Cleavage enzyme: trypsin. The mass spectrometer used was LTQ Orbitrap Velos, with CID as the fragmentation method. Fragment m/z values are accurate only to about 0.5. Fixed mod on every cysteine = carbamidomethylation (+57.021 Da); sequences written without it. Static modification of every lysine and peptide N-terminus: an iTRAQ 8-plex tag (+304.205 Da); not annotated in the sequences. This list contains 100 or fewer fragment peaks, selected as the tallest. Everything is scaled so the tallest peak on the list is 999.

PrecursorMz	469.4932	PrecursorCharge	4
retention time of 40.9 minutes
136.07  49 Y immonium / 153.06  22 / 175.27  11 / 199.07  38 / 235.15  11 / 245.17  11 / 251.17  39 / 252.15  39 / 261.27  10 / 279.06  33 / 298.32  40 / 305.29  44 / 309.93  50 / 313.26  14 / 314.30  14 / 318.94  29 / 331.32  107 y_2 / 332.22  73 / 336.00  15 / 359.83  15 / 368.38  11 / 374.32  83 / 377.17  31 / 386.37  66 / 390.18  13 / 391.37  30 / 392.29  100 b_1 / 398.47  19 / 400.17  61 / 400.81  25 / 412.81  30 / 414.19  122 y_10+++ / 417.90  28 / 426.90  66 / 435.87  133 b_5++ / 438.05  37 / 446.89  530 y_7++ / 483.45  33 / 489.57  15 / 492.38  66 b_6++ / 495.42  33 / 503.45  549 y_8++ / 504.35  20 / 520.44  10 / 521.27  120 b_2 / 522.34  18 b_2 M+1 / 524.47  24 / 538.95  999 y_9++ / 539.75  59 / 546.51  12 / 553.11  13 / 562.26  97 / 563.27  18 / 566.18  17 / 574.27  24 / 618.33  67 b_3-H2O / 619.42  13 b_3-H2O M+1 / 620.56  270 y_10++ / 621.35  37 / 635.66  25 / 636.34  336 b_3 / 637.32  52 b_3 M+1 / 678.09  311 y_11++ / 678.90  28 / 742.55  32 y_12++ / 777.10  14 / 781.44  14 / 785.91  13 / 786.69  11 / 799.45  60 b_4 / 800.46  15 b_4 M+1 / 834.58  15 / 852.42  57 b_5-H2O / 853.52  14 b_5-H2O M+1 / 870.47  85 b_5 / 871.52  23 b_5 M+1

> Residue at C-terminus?
Arginine [R].

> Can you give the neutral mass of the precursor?
That works out to 1873.944 Da: (m/z − 1.00728) × 4.

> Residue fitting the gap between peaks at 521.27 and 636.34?
Measured gap 115.07 versus residue mass 115.03: a match to aspartate (D).

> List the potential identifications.
SEDYALPSYVDRR
Assignment confidence: 99%

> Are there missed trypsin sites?
1, located after R12.

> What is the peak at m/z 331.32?
m/z 331.32 corresponds to y_2, i.e. the last 2 residues (RR), charge 1+.

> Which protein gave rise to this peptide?
Cytochrome c oxidase subunit 4 isoform 1, mitochondrial (Cox4i1, P10888, Rattus norvegicus), residues 30 to 42.

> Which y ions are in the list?
y2, y7, y8, y9, y10, y11 and y12.